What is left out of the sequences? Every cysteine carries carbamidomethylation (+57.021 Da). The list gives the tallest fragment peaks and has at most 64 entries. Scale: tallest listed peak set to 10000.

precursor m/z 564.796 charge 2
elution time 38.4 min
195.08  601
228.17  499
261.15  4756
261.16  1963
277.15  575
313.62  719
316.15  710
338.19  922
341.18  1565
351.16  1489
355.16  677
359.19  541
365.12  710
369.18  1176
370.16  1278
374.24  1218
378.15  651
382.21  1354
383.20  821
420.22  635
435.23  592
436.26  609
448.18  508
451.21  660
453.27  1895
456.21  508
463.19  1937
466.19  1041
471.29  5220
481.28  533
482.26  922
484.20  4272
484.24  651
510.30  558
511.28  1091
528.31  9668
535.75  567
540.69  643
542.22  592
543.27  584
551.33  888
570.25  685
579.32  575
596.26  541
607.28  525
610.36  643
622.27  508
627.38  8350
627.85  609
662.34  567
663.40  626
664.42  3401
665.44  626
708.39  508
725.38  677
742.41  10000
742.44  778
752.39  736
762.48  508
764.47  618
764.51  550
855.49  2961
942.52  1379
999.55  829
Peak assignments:
- 261.15: y2
- 316.15: internal-SLD
- 369.18: b4-H2O
- 374.24: y3
- 382.21: internal-GPLN
- 471.29: y4
- 484.20: b5-H2O
- 511.28: y5-NH3
- 528.31: y5
- 627.38: y6
- 725.38: y7-NH3
- 742.41: y7
- 855.49: y8
- 942.52: y9
- 999.55: y10
Best hit: EGSLDVGPLNK - confident
Modified residues: none | Share of listed intensity explained: 57% | Bonds covered: 9 of 10 | Observed mass: 1127.577 Da | Order not fixed by the main ion series: N10-K11

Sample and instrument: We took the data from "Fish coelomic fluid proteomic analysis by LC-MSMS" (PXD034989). Protease for the digest: trypsin. The instrument was timsTOF Pro.